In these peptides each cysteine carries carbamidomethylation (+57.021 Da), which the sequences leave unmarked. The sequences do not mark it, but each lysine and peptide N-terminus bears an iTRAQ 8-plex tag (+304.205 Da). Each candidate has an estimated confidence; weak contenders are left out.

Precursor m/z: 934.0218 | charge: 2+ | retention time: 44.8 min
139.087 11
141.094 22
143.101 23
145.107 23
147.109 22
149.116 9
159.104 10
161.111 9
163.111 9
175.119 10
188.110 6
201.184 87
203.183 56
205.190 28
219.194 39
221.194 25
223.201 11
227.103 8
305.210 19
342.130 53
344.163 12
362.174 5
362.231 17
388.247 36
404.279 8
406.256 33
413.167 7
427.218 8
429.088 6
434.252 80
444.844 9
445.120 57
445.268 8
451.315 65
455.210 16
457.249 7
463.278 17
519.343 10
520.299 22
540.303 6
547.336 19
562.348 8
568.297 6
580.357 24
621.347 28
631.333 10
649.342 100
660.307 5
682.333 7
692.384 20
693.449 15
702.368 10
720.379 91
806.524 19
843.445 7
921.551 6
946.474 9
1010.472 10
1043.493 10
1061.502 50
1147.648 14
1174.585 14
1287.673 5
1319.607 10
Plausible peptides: {"TGGEAPEDLLEK": "fairly confident"}
Modifications: only the fixed ones
Precursor mass error: +5.1 ppm
Bonds covered: 10 of 11
Protein: Thimet oligopeptidase (Thop1, P24155)
Protein positions: 527-538
Peaks accounted for: 649.342 b4; 720.379 b5; 451.315 y1; 342.130 PED internal; 1061.502 b8; 406.256 b1; 621.347 a4; 580.357 y2; 520.299 b3; 692.384 a5; 305.210 whole tag; 806.524 y4; 463.278 b2; 455.210 PEDL internal; 693.449 y3; 1147.648 y7; 1174.585 b9; 631.333 b4-H2O; 702.368 b5-H2O; 1043.493 b8-H2O; 946.474 b7; 562.348 y2-H2O; 445.268 b2-H2O; 413.167 APED internal; 921.551 y5; 568.297 PEDLL internal; 1287.673 b10

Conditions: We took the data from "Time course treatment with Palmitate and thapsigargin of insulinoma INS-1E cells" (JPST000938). The sample was obtained from Rattus rattus. Experimental condition: material: INS-1E insulinoma cells; strain: INS-1E. The proteins were cleaved with trypsin. Acquired on LTQ Orbitrap Velos with HCD.